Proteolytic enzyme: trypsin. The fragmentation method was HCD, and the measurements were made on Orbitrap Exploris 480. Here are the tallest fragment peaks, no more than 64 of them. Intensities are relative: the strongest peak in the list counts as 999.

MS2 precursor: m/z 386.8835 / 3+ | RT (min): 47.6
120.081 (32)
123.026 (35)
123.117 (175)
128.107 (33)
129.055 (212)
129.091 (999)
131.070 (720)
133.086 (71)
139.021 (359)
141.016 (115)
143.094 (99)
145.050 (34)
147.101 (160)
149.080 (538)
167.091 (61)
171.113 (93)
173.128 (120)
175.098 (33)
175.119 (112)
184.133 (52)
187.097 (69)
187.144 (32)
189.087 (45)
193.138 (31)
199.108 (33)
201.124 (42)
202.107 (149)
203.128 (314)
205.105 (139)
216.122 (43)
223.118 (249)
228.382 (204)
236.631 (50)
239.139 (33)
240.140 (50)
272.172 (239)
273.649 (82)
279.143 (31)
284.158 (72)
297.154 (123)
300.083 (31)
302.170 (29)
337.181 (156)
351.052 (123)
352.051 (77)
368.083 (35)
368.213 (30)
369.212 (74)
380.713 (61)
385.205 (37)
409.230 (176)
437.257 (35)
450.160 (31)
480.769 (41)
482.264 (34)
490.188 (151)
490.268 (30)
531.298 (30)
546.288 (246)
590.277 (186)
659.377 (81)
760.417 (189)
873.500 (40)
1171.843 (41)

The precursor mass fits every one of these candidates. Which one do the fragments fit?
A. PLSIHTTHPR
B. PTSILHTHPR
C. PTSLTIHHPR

Answer: C

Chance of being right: 99%
Matched peaks:
ion	m/z
y1	175.119
y2	272.172
y3	409.230
y4	546.288
y4^2	273.649
y5	659.377
y6	760.417
y6^2	380.713
y7	873.500
y7^2	437.257
y8^2	480.769
y9^2	531.298
b2	199.108
b5-H2O	482.264
a2	171.113